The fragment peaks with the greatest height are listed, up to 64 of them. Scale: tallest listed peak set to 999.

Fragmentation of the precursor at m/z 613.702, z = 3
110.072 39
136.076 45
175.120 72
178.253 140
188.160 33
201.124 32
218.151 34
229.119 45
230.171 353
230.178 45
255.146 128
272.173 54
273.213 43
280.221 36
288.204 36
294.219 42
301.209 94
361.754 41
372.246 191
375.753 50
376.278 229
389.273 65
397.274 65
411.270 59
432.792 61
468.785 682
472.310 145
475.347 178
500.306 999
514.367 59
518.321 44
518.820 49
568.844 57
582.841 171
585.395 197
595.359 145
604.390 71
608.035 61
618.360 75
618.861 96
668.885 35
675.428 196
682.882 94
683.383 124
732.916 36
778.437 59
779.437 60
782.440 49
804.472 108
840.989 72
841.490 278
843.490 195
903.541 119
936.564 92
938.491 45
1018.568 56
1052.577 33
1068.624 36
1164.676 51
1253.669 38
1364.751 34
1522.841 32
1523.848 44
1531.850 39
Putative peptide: (+229.16)-K(+229.16)YADVEAEVK(+229.16) (0.99)
PTMs: a TMT 6/10/11-plex tag on the N-terminus, a TMT 6/10/11-plex tag on K1 and a TMT 6/10/11-plex tag on K10
Elemental formula: C75[13C]12H142N15[15N]3O24
Share of listed intensity explained: 43%
Bonds covered: 9 of 9
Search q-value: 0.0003
Peaks accounted for: {"136.08": "Imm-Y", "230.17": "tag ion", "294.22": "b1++", "375.75": "b2++", "376.28": "y1+", "411.27": "b3++", "468.79": "b4++", "475.35": "y2+", "518.32": "b5++", "518.82": "b5++ iso1", "582.84": "b6++", "604.39": "y3+", "618.36": "b7++", "618.86": "b7++ iso1", "675.43": "y4+", "682.88": "b8++", "683.38": "b8++ iso1", "804.47": "y5+", "903.54": "y6+", "936.56": "b4+", "1018.57": "y7+", "1164.68": "b6+", "1364.75": "b8+"}

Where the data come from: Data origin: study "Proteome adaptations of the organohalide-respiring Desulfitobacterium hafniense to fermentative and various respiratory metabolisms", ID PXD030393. Species sampled: Desulfitobacterium hafniense DCB-2. Sample conditions: strain: DCB-2; material: cells; extract: OFF-Gel peptide fraction; fraction: 03. Proteolytic enzyme: trypsin. The measurements used Orbitrap Fusion Lumos as the mass spectrometer and HCD for fragmentation.